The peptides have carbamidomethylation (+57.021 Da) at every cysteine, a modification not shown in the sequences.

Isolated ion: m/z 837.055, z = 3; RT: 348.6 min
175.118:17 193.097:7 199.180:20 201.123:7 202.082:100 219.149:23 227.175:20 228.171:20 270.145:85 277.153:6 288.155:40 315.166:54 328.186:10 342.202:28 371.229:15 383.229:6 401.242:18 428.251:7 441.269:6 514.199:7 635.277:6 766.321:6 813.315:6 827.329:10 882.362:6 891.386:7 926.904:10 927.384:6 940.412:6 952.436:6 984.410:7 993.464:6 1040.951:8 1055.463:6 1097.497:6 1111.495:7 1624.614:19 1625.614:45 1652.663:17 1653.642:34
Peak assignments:
1653.642  y13
827.329  y13²⁺
891.386  y14²⁺ +K
1111.495  y18²⁺
288.155  b3 +SSL
401.242  b4 +L
882.362  y14-H2O²⁺
270.145  b3-H2O
383.229  b4-H2O
328.186  internal-LDV
342.202  internal-LLD
441.269  internal-LLDV
514.199  internal-PWDD
ID: SSLLLDVKPWDDETDMQEMEK - weak
Observed mass: 2508.143 Da

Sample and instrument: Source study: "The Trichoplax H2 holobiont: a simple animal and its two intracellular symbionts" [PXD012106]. Sample: Trichoplax sp. H2. Experimental condition: material: whole animals. Peptides were generated by digestion with trypsin. Spectra were acquired by HCD fragmentation; the instrument was Q Exactive.